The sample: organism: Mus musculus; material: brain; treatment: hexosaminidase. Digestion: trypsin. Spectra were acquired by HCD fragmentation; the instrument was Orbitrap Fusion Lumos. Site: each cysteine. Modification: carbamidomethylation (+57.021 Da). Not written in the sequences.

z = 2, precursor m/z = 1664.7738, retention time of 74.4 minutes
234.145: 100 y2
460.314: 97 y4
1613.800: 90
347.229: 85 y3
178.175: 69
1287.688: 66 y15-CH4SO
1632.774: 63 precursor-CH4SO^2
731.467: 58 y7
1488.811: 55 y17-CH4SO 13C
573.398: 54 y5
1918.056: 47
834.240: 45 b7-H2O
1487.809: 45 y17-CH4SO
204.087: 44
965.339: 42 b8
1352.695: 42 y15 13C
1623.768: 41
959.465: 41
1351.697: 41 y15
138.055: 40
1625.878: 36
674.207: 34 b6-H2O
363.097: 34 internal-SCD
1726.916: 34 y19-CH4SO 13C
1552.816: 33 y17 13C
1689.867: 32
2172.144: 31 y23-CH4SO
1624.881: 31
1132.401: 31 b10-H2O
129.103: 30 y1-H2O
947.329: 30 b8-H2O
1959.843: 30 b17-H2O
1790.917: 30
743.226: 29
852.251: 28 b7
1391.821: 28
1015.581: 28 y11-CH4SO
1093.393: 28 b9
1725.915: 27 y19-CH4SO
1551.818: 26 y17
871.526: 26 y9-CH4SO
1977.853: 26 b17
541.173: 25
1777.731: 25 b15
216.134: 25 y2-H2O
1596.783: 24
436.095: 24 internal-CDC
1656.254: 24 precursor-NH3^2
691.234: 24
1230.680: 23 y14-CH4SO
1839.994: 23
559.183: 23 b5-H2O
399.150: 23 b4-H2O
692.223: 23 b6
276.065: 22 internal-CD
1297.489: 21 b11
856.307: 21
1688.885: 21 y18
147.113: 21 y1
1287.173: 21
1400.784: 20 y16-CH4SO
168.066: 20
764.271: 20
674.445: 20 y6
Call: EAESCDCLQGFQ[+0.9840]LTHSLGGGTGSGM[+15.9949]GTLLISK
Confidence in the match: 30%
Not ruled out: EAESCDCLQGFQ[+0.9840]LTHSLGGGTGSGM[+15.9949]GTLLLSK (prob. 30%); EAESCDCLQGFQLTHSLGGGTGSGM[+15.9949]GTLLISK isolated at M+1 (prob. 10%); another sequence or form (prob. 30%)